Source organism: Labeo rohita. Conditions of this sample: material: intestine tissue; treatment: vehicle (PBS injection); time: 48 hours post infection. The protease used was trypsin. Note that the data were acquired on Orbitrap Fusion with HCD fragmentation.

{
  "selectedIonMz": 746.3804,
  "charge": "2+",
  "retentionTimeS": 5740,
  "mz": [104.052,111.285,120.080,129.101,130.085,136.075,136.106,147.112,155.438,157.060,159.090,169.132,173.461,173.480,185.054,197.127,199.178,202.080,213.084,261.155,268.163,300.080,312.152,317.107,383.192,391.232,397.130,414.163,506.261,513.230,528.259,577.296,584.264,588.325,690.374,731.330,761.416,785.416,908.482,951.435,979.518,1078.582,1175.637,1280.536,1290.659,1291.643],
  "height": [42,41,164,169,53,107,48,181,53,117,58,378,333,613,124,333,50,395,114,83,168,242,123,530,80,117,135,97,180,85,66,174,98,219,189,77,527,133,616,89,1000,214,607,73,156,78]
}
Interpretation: SNDPVAFALADMLK (99%)
Modified residues: none; Calculated mass: 1490.7439 Da; Precursor error: +1.6 ppm; Backbone bonds with an ion: 11 of 13; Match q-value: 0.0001; Precursor neutral mass: 1490.746 Da; Residues the ladder does not order: S1-N2, M12-L13
Peak annotations: immonium M = 104.05 | immonium F = 120.08 | y1-H2O+ = 129.10 | y1-NH3+ = 130.09 | y1+ = 147.11 | internal PV-CO = 169.13 | b2-NH3+ = 185.05 | internal PV = 197.13 | b2+ = 202.08 | internal DP = 213.08 | internal PVA = 268.16 | b3-NH3+ = 300.08 | internal DPV = 312.15 | b3+ = 317.11 | internal DPVA = 383.19 | y3+ = 391.23 | b4-NH3+ = 397.13 | b4+ = 414.16 | y4+ = 506.26 | b5+ = 513.23 | y5+ = 577.30 | b6+ = 584.26 | y11++ = 588.33 | y6+ = 690.37 | b7+ = 731.33 | y7+ = 761.42 | y8+ = 908.48 | y9+ = 979.52 | y10+ = 1078.58 | y11+ = 1175.64 | y12+ = 1290.66